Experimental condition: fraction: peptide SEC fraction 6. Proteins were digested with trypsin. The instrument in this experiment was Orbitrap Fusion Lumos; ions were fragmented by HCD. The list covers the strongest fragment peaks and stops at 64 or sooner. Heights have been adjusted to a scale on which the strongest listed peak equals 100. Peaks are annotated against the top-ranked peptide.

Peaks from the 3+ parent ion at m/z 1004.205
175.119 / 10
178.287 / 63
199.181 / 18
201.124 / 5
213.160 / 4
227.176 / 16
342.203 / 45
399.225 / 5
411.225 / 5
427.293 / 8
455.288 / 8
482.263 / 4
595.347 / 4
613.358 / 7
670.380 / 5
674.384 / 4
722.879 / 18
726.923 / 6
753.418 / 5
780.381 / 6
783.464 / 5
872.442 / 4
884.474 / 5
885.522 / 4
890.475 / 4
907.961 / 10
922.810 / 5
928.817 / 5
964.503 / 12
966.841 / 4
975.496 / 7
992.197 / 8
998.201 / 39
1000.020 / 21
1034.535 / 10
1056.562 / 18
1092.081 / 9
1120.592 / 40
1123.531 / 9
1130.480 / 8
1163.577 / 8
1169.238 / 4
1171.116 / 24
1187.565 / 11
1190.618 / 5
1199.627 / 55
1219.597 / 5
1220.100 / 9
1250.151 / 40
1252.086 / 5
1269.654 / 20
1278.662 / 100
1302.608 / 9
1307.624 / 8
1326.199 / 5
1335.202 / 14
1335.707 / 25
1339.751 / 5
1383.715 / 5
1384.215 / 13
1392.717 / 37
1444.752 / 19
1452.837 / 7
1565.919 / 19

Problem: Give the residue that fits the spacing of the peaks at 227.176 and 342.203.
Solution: The separation is 115.027, consistent with aspartate (D) at residue mass 115.027.

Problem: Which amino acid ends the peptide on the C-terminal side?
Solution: Arginine, symbol R.

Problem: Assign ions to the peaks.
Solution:
y(1)+ 175.119
y(8)+ 975.496
y(13)++ 780.381
y(15)++ 872.442
y(16)++ 907.961
y(17)++ 964.503
y(18)++ 1000.020
y(19)++ 1056.562
y(20)++ 1092.081
y(21)++ 1120.592
y(22)++ 1171.116
y(23)++ 1199.627
y(24)++ 1250.151
y(25)++ 1278.662
y(26)++ 1335.202
y(26)+++ 890.475
y(27)++ 1392.717
y(27)+++ 928.817
b(2)+ 227.176
b(3)+ 342.203
b(4)+ 455.288
b(6)+ 613.358
b(7)+ 670.380
y(23)-H2O++ 1190.618
y(25)-H2O++ 1269.654
y(26)-H2O++ 1326.199
y(27)-H2O++ 1383.715
y(27)-NH3++ 1384.215
b(6)-H2O+ 595.347
b(8)-H2O+ 753.418
a(2)+ 199.181
a(4)+ 427.293
precursor-H2O+++ 998.201
LDLG internal 399.225
y(26)++ iso1 1335.707

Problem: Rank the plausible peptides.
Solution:
- ILDLGTGTGAIALALASERPDC[Carbamidomethyl]EIIAVDR [99%]
Looks chimeric with: IVIAGEITEADKVLLPAIESC[Carbamidomethyl]INTQALK (3+), giving b(2)+ 213.160, y(6)+ 674.384, y(9)+ 1034.535, y(10)+ 1163.577, b(13)+ 1339.751, y(13)+ 1444.752, b(14)+ 1452.837, b(15)+ 1565.919